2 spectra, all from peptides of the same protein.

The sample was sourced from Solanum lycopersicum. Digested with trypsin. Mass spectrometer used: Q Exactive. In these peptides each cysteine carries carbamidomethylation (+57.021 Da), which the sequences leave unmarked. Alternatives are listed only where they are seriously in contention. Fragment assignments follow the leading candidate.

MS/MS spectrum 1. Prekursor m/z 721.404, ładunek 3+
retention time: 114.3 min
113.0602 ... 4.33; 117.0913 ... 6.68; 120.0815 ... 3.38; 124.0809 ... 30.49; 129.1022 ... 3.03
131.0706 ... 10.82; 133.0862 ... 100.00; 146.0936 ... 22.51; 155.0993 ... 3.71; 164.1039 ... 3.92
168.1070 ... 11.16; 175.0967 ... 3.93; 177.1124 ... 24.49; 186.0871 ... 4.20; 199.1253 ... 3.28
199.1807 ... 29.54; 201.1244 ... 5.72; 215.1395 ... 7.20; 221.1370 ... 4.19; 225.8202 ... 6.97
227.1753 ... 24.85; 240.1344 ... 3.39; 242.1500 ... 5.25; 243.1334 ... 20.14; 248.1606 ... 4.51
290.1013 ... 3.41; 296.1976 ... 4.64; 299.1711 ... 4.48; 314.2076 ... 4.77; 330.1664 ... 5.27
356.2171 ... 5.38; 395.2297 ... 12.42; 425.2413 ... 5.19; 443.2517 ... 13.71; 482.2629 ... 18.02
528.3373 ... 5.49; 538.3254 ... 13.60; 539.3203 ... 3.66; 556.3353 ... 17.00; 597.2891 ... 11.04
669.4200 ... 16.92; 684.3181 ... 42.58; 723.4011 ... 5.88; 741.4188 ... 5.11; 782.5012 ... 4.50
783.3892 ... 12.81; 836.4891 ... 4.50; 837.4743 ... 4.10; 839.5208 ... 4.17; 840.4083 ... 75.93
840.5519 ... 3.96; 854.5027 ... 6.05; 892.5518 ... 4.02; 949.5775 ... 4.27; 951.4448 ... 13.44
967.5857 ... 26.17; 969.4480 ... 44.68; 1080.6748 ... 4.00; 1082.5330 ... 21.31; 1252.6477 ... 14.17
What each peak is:
y2 +TK 248.16
y3 +F 395.23
y4 +S 482.26
y5 +D 597.29
y6 +S 684.32
y7 +V 783.39
y8 +G 840.41
y9 +E 969.45
y10 +L 1082.53
y12 +GL 1252.65
b2 +IL 227.18
b3 +S 314.21
b5 +LE 556.34
b6 +L 669.42
b7 +L 782.50
b9 +QG 967.59
b10 +L 1080.67
y1-H2O 129.10
y9-H2O 951.44
b3-H2O 296.20
b5-H2O 538.33
b8-H2O 892.55
b9-H2O 949.58
a2 199.18
a5 528.34
internal QG 186.09
internal LS 201.12
internal LE-CO 215.14
internal LQ 242.15
internal LE 243.13
internal SDS 290.10
internal LQG 299.17
internal SLE 330.17
internal LEL 356.22
internal LSLE 443.25
Imm-F 120.08
Hits: {"ILSLELLQGLLEGVSDSFTK": 0.95}

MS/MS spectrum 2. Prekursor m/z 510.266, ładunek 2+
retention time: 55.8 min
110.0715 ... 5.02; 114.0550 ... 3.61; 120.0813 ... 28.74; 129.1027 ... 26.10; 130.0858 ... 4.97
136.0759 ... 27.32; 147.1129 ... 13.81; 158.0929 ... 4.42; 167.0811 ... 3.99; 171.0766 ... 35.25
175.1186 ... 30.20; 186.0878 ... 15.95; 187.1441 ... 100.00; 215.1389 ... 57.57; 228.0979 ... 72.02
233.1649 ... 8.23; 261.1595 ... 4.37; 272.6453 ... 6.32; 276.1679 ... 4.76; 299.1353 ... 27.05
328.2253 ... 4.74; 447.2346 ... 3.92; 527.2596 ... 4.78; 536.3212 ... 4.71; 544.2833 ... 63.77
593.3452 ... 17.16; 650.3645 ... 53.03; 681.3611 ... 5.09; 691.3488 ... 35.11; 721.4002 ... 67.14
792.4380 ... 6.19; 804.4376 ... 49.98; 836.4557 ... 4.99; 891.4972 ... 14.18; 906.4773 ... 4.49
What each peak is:
y1 +R 175.12
y2 +T 276.17
y4 +FI 536.32
y5 +G 593.35
y6 +G 650.36
y7 +A 721.40
y8 +A 792.44
y10 +GG 906.48
b1 +[Acetyl]-A 114.06
b2 +G 171.08
b3 +G 228.10
b4 +A 299.14
y1-NH3 158.09
internal GGA 186.09
internal IT-CO 187.14
internal IT 215.14
internal FI-CO 233.16
internal FI 261.16
Imm-F 120.08
Hits: {"[Acetyl]-AGGAAGGFITR": 0.99}

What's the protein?
SEC7 domain-containing protein (LOC101256162, A0A3Q7J639).